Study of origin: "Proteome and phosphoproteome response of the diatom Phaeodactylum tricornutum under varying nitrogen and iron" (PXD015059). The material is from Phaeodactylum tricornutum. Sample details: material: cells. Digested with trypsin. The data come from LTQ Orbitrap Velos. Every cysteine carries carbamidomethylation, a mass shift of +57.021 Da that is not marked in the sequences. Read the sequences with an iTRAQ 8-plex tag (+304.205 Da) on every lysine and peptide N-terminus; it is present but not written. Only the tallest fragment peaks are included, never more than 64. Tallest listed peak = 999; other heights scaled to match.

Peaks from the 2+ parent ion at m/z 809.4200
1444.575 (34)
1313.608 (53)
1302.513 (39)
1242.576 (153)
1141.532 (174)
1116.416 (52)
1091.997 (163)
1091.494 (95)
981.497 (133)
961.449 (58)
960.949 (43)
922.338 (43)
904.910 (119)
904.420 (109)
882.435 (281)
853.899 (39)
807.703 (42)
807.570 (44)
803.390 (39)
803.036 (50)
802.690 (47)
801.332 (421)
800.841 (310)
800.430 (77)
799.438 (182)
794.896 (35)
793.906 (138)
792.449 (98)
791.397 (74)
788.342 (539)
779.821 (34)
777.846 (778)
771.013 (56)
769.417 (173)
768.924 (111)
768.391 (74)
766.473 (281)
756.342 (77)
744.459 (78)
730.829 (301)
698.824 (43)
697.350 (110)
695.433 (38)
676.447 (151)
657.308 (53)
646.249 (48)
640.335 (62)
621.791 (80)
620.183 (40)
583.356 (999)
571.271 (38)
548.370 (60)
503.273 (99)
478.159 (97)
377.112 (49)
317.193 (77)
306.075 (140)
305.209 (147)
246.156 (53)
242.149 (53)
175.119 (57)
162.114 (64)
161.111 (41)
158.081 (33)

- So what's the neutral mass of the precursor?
  With 1.00728 as the proton mass, (m/z − 1.00728) × 2 = 1616.825 Da.

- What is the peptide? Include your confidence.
  ATCVNAGHWAAR
Conf.: 99%
Lower-ranked matches: none close

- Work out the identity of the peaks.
  175.119	y1
246.156	y2
317.193	y3
503.273	y4
571.271	y10 2+
621.791	y11 2+
640.335	y5
697.350	y6
768.391	y7
882.435	y8
981.497	y9
1141.532	y10
1242.576	y11

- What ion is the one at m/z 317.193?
  m/z 317.193 represents y3, namely the last 3 residues (AAR), charge 1+.

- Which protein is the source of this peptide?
  Adenosine kinase (PHATRDRAFT_51242, B7GCE4), residues 313 to 324.

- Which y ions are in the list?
  y1, y2, y3, y4, y5, y6, y7, y8, y9, y10 and y11.